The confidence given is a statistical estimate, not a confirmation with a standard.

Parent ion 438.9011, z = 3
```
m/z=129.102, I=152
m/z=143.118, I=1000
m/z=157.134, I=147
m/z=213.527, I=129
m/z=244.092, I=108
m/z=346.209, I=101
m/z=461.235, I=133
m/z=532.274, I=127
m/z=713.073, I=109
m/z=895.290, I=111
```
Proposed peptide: ALIEQLDADAQK
Reliability: 90%
Mods: none | Bond coverage: 3 of 11 | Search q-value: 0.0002
Peak identities:
```
m/z=129.102, I=152 = y1-H2O
m/z=143.118, I=1000 = unknown
m/z=157.134, I=147 = a2
m/z=213.527, I=129 = unknown
m/z=244.092, I=108 = unknown
m/z=346.209, I=101 = y3
m/z=461.235, I=133 = y4
m/z=532.274, I=127 = y5
m/z=713.073, I=109 = unknown
m/z=895.290, I=111 = unknown
```

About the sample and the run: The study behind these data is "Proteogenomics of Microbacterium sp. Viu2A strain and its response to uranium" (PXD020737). Derived from Microbacterium sp. Recorded for this sample: strain: Viu2A. Protein cleavage by trypsin. Measured on Q Exactive HF.